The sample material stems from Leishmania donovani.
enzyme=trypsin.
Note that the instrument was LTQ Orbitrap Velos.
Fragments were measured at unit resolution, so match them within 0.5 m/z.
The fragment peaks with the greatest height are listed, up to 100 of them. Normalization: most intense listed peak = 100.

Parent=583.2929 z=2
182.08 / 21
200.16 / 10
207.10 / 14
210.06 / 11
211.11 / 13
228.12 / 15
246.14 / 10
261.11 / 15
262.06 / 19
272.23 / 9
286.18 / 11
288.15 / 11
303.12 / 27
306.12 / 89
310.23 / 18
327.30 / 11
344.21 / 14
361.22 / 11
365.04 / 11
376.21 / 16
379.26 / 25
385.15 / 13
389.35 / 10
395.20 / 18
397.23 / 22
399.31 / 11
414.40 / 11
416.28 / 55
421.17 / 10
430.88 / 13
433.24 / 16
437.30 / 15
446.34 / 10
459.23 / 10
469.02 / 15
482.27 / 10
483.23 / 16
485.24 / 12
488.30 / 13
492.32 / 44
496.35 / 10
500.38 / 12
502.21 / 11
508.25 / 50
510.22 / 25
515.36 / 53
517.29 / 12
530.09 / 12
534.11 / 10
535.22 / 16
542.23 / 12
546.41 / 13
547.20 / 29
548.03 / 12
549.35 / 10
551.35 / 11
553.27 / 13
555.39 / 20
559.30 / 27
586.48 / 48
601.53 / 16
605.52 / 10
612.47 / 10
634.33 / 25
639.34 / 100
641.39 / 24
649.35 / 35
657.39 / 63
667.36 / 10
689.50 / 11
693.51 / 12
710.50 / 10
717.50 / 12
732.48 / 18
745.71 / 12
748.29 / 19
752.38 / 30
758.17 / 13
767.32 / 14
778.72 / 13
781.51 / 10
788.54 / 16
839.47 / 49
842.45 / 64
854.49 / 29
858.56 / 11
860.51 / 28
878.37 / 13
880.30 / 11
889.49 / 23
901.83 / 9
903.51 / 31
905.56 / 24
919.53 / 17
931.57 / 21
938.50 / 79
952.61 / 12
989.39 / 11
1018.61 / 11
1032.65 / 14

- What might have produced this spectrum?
  QVVSLMSDMR
Probability correct: 99%

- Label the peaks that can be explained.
  y2 306.12 | y3 421.17 | y4 508.25 | y5 639.34 | y6 752.38 | y7 839.47 | y8 938.50 | b2 228.12 | b3 327.30 | b4 414.40 | b8 860.51 | b2-NH3 211.11 | b3-NH3 310.23 | b4-NH3 397.23 | b6-NH3 641.39 | b8-H2O 842.45 | a2 200.16

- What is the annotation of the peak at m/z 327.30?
  Identity of m/z 327.30: b3 - the first 3 residues (QVV), charge 1+.

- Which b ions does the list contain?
  b2, b3, b4 and b8.

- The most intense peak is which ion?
  The ion y5 accounts for m/z 639.34: the last 5 residues (MSDMR), charge 1+.